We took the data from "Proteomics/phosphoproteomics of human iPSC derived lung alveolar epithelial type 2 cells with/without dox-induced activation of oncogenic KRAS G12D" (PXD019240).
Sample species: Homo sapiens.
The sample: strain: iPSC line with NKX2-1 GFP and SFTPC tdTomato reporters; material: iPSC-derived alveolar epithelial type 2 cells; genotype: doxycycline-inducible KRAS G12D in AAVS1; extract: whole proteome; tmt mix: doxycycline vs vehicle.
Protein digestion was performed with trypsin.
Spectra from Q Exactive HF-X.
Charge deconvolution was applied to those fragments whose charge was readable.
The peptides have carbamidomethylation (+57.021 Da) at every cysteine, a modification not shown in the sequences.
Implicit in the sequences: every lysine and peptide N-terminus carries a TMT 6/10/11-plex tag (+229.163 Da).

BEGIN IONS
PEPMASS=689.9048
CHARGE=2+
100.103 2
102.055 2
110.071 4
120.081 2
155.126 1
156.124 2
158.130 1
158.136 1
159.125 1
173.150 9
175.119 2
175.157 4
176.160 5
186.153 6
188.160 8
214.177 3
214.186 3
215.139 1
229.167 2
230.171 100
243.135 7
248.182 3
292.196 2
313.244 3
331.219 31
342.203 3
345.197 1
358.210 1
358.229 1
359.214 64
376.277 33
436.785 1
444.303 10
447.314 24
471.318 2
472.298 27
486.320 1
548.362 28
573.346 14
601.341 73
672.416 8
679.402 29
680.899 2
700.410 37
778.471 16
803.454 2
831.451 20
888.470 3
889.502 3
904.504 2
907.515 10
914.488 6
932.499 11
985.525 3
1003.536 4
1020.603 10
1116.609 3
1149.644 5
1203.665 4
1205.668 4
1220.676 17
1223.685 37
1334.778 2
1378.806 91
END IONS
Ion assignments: [(102.055, "Imm-E"), (215.139, "int LE-CO"), (230.171, "cleaved tag"), (243.135, "int LE"), (331.219, "a(1)"), (342.203, "int LEV"), (359.214, "b(1)"), (376.277, "y(1)"), (444.303, "a(2)"), (447.314, "y(2)"), (472.298, "b(2)"), (548.362, "y(3)"), (573.346, "a(3)"), (601.341, "b(3)"), (672.416, "a(4)"), (679.402, "y(4)"), (680.899, "prec-H2O++"), (700.410, "b(4)"), (778.471, "y(5)"), (803.454, "a(5)"), (831.451, "b(5)"), (889.502, "y(6)-H2O"), (904.504, "a(6)"), (907.515, "y(6)"), (914.488, "b(6)-H2O"), (932.499, "b(6)"), (985.525, "b(7)-H2O"), (1003.536, "b(7)"), (1020.603, "y(7)"), (1378.806, "prec")]
Candidate peptides:
1. ELEVMTAK, 0.99
Modified residues: only the fixed ones
Monoisotopic mass: 1377.7943 Da
Precursor error: +0.5 ppm
Bond coverage: 7 of 7
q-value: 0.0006
From protein: Nuclear mitotic apparatus protein 1 (NUMA1, Q14980)
Location: 1504-1511
Neutral mass: 1377.795 Da
Order taken from the database: none